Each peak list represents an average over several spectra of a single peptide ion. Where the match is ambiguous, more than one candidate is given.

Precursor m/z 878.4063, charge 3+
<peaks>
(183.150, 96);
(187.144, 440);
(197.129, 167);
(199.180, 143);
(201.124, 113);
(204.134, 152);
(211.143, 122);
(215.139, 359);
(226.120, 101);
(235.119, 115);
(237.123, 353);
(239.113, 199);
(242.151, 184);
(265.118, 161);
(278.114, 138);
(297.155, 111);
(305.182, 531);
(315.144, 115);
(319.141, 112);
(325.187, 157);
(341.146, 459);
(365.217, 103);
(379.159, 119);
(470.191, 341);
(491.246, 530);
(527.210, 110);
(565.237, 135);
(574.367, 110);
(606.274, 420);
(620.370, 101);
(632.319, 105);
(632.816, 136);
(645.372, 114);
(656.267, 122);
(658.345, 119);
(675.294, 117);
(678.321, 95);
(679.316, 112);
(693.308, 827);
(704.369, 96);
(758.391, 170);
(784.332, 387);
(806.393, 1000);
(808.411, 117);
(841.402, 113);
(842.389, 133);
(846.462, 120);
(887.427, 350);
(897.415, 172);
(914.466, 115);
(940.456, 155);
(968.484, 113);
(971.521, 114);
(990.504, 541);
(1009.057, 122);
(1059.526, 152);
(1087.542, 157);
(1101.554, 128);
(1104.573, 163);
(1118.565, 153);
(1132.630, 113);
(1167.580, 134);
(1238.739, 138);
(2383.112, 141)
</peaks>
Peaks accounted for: y2 +GK (204.134), y3 +T (305.182), y5 +GE (491.246), y6 +D (606.274), y7 +S (693.308), y8 +L (806.393), y10 +LA (990.504), y11 +Q (1118.565), y17++ (887.427), b2 +TY (265.118), b4 +N(+0.98)F (527.210), y7-H2O (675.294), y11-NH3 (1101.554), b6-H2O (679.316), b7-H2O (842.389), a2 (237.123), int(LS) (201.124), int(PAG) (226.120), int(QL) (242.151), int(WQ) (315.144), int(PAGD) (341.146), int(PAGDE) (470.191), int(PAGDEW) (656.267)
Putative peptide: TYN(+0.98)FGLYPAGDEWQLALSDGETGK (90%)
PTMs: deamidation on N3; Share of listed intensity explained: 54%; Protein match: Maltose/maltodextrin transport system permease protein MalF (malF, P02916); Organism: Escherichia coli

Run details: Species sampled: Escherichia coli. Acquired with HCD fragmentation.